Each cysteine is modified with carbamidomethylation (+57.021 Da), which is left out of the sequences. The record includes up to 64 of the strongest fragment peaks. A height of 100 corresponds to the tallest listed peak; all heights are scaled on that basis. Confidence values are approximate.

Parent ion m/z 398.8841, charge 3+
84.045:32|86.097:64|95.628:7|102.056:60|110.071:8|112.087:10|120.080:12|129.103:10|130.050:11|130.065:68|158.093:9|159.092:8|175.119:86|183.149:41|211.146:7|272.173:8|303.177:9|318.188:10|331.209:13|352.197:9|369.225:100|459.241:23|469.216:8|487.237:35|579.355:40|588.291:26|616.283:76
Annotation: 175.119 (y1) | 272.173 (y2) | 369.225 (y3) | 579.355 (y5) | 487.237 (b4) | 616.283 (b5) | 158.093 (y1-17) | 352.197 (y3-17) | 588.291 (a5) | 183.149 (int. PL-28) | 211.146 (int. PL) | 84.045 (imm E-18) | 86.097 (imm L/I) | 102.056 (imm E) | 112.087 (imm R-17) | 159.092 (imm W)
Best match: RSGWEPLPPR - 99%
Chemical formula: C54H83N17O14; Error: -0.1 ppm; Share of listed intensity explained: 77%; Backbone bonds with an ion: 5 of 9; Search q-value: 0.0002; Protein: Dihydroxy-acid dehydratase (ilvD, A0ACD4B1S8); Position in protein: 540-549; Order not shown by the fragments: R1-W4, P6-L7

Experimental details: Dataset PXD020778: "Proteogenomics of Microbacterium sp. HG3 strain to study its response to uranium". Biological source: Microbacterium sp. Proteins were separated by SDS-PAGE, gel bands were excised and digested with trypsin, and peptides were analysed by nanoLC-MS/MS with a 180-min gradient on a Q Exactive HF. Experimental condition: strain: HG3. Peptides were generated by digestion with trypsin. The mass spectrometer used for acquisition was Q Exactive HF.